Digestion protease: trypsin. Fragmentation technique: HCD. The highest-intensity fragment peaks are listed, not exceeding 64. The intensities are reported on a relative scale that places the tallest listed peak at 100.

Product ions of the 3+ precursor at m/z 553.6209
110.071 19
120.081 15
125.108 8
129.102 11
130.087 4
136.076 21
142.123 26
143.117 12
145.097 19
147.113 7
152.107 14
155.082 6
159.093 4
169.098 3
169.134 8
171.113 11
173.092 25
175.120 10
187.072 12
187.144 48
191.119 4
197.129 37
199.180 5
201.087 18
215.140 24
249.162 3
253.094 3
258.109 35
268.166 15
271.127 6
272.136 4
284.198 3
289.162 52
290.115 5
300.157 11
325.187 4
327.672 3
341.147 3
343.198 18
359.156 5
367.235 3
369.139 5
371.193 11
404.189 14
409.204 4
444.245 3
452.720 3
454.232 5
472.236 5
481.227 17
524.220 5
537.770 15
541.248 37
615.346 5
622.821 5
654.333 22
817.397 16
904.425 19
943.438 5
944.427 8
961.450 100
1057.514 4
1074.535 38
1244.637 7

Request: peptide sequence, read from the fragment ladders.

The uncharged mass of the precursor at m/z 553.6209 (3+) is 1657.841 Da.

y ions, from the C-terminus, starting at water plus a proton (19.018):
y1 175.120: +156.102 = R
y2 289.162: +114.042 = N
y3 404.189: +115.027 = D
y4 541.248: +137.059 = H
y5 654.333: +113.085 = L/I
y6 817.397: +163.064 = Y
y7 904.425: +87.028 = S
y8 961.450: +57.025 = G
y9 1074.535: +113.085 = L/I
y11 1244.637: +170.102 = a mass that would fit A + V, or G + L/I
Interval from the last y ion to the full peptide (MH+): 414.21 = a gap, not read here

b ions read from the N-terminal end; the starting point is a proton (1.007):
b2 215.140: +214.133 = a mass that would fit L/I + T
b? 472.236: +257.096 = a mass that would fit E + Q

Joining the ladders at b 215.140 and y 1244.637: 200.08 = a mass that would fit A + E, or C + P
Joining the ladders at b 472.236 and y 1244.637: 57.02 = G
Joining the ladders at b 472.236 and y 1074.535: 113.08 = L/I

That gives [214.133][200.08]GLLGSYLHDNR; these steps do not settle the rest. Mass does not tell L from I, so L stands for either.

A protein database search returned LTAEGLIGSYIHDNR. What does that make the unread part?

214.133: LT, 214.132 by calculation
200.08: AE, 200.080 by calculation
Total: 1657.842 Da calculated, 1657.841 Da from the precursor.

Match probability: 0.99
Annotated peaks: 175.120 [y1 +R]; 289.162 [y2 +N]; 404.189 [y3 +D]; 541.248 [y4 +H]; 271.127 [y4²⁺]; 654.333 [y5 +I]; 327.672 [y5²⁺]; 817.397 [y6 +Y]; 409.204 [y6²⁺]; 904.425 [y7 +S]; 452.720 [y7²⁺]; 961.450 [y8 +G]; 481.227 [y8²⁺]; 1074.535 [y9 +I]; 537.770 [y9²⁺]; 1244.637 [y11 +GL]; 622.821 [y11²⁺]; 215.140 [b2 +LT]; 472.236 [b5 +AEG]; 272.136 [y2-NH3]; 524.220 [y4-NH3]; 943.438 [y8-H2O]; 944.427 [y8-NH3]; 1057.514 [y9-NH3]; 197.129 [b2-H2O]; 268.166 [b3-H2O]; 454.232 [b5-H2O]; 187.144 [a2]; 444.245 [a5]; 143.117 [int. GL-CO]; 145.097 [int. TA-CO]; 155.082 [int. TA-H2O]; 171.113 [int. GL]; 173.092 [int. TA]; 187.072 [int. EG]; 201.087 [int. AE]; 253.094 [int. HD]; 258.109 [int. AEG]; 284.198 [int. GLI]; 300.157 [int. EGL]; 359.156 [int. TAEG]; 371.193 [int. AEGL]; 110.071 [immonium H]; 136.076 [immonium Y]